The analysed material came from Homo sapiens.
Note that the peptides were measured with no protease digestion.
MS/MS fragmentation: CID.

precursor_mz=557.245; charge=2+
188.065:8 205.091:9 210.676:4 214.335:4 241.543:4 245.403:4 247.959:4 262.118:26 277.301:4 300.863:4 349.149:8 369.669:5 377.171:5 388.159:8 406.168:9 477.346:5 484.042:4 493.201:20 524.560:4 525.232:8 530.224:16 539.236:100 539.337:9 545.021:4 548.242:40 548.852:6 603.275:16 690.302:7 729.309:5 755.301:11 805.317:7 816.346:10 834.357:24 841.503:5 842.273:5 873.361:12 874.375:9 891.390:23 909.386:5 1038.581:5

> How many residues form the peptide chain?
Its length is 10 residues.

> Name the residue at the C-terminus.
Tryptophan, W.

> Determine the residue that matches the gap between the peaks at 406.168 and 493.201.
Gap 87.033: serine (S), residue mass 87.032.

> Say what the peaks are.
262.118 → y2 +GW
349.149 → y3 +S
406.168 → y4 +G
493.201 → y5 +S
755.301 → y7 +FD
909.386 → b9
388.159 → y4-H2O
603.275 → b5-H2O
690.302 → b6-H2O
834.357 → b8-H2O
891.390 → b9-H2O
548.242 → prec-H2O++

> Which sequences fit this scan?
ETKFDSGSGW
Match confidence: very high, 99%

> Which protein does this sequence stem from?
Methionine-R-sulfoxide reductase B3 (MSRB3, Q8IXL7), residues 97 to 106.

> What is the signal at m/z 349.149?
Ion y3 is the peak at m/z 349.149: the last 3 residues (SGW), charge 1+.